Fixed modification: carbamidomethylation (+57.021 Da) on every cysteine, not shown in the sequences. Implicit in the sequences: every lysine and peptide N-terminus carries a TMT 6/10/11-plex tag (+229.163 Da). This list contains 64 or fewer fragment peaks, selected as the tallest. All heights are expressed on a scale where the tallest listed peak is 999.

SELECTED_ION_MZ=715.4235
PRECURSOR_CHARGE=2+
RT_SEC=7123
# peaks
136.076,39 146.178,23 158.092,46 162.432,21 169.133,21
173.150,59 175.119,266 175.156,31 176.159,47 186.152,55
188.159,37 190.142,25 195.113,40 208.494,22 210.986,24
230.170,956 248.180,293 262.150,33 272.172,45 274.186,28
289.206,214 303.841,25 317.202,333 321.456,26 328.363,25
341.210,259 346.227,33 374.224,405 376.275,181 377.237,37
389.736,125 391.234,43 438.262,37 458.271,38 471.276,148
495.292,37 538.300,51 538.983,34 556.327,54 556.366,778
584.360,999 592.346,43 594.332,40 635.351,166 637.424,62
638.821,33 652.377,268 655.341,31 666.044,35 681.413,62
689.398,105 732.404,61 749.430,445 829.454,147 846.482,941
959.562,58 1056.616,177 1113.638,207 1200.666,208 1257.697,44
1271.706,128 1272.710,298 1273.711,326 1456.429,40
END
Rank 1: SGPLPPPPPVSR [0.99]
Theoretical neutral mass: 1428.8292 Da; Backbone bonds with an ion: 9 of 11; Protein match: WAS/WASL-interacting protein family member 1 (WIPF1, O43516); Protein positions: 376-387; Species: Homo sapiens
Labelled peaks:
* 158.09 = y1-NH3
* 175.12 = y1
* 195.11 = int(PP)
* 230.17 = intact tag
* 262.15 = y2
* 289.21 = a1
* 317.20 = b1
* 346.23 = a2
* 374.22 = b2
* 391.23 = int(PPPV)
* 458.27 = y4
* 471.28 = b3
* 538.30 = y5-NH3
* 556.37 = a4
* 584.36 = b4
* 635.35 = y6-NH3
* 652.38 = y6
* 681.41 = b5
* 732.40 = y7-NH3
* 749.43 = y7
* 829.45 = y8-NH3
* 846.48 = y8
* 959.56 = y9
* 1056.62 = y10
* 1113.64 = y11

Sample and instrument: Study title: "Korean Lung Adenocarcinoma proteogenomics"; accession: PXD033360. The biological source of the sample is Homo sapiens. Sample details: material: lung tissue; clinical group: never-smoker lung adenocarcinoma without EGFR or ALK alteration; extract: tryptic peptides, high-pH reversed-phase fraction, global proteome; fraction: 19. Cleaved with trypsin. Peptides were fragmented with HCD and the spectra were recorded on Q Exactive.